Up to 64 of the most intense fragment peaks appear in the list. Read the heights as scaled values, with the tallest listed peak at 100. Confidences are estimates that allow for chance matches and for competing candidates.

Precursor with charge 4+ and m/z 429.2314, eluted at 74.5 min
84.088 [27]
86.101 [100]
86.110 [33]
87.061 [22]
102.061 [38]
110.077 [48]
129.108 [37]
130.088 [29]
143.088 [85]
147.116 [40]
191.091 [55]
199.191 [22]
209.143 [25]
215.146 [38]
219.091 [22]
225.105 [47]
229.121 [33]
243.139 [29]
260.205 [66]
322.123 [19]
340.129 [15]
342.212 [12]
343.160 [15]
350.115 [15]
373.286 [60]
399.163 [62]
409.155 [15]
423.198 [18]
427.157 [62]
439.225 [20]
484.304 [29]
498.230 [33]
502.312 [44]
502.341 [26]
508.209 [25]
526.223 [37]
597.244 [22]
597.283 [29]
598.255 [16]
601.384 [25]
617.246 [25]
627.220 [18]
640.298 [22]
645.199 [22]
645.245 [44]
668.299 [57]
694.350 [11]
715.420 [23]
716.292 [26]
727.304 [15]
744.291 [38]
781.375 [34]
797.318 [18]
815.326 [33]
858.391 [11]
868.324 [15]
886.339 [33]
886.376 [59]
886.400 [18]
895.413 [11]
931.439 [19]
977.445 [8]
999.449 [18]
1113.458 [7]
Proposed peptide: SMSSDHVAALNVELLK
Est. probability: 99%
Runners-up: none close
Formula: C73H124N20O25S
Matched intensity: 42%
Backbone bonds with an ion: 10 of 15
Stretches of unproven order: S1-H6
Explained peaks:
y2 260.205
b8-H2O++ 399.163
internal-SSDH 427.157
y3 373.286
b9 886.376
a2 191.091
y4 502.312
b6 645.245
y1 147.116
b7 744.291
b8 815.326
y4-H2O 484.304
y1-NH3 130.088
a7 716.292
y5 601.384
y6 715.420
b6-H2O 627.220
b8-H2O 797.318
internal-DHVA 423.198
b10 999.449
b12-NH3++ 598.255
internal-NVE 343.160
b9-H2O 868.324
b11 1113.458

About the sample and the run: Enzymatic digestion was performed using trypsin.